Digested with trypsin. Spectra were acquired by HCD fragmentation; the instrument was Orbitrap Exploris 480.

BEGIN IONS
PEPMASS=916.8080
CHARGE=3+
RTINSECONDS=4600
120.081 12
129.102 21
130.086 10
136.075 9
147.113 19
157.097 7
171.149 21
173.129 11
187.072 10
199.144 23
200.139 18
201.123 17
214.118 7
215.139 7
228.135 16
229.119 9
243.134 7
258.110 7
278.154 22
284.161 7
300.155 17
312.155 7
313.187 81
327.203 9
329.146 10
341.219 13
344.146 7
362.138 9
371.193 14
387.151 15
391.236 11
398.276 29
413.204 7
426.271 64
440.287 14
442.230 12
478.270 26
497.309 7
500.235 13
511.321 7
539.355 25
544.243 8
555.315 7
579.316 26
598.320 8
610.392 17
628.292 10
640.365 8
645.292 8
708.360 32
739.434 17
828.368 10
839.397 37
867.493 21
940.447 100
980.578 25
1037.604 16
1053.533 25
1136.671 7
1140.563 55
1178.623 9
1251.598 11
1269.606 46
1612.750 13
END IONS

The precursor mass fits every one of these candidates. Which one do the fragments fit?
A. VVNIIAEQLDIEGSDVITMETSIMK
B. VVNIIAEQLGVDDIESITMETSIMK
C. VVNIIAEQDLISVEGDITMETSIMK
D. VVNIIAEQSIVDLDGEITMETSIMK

B, i.e. VVNIIAEQLGVDDIESITMETSIMK. Tally of matched b and y ions: 17 for A, 22 for B, 16 for C and 16 for D.

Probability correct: 99%
Annotated peaks: 147.113 is y1 +K | 278.154 is y2 +M | 391.236 is y3 +I | 478.270 is y4 +S | 579.316 is y5 +T | 708.360 is y6 +E | 839.397 is y7 +M | 940.447 is y8 +T | 1053.533 is y9 +I | 1140.563 is y10 +S | 1269.606 is y11 +E | 1612.750 is y14 +DDI | 199.144 is b2 +VV | 313.187 is b3 +N | 426.271 is b4 +I | 539.355 is b5 +I | 610.392 is b6 +A | 739.434 is b7 +E | 867.493 is b8 +Q | 980.578 is b9 +L | 1037.604 is b10 +G | 1136.671 is b11 +V | 129.102 is y1-H2O | 130.086 is y1-NH3 | 1251.598 is y11-H2O | 171.149 is a2 | 398.276 is a4 | 157.097 is internal GV | 173.129 is internal SI-CO | 200.139 is internal NI-CO | 201.123 is internal SI | 214.118 is internal VN | 215.139 is internal IT | 228.135 is internal NI | 229.119 is internal DI | 243.134 is internal IE | 258.110 is internal EQ | 327.203 is internal VNI | 329.146 is internal AEQ | 341.219 is internal NII | 344.146 is internal DDI | 362.138 is internal TME | 371.193 is internal EQL | 387.151 is internal GVDD | 440.287 is internal VNII | 442.230 is internal IAEQ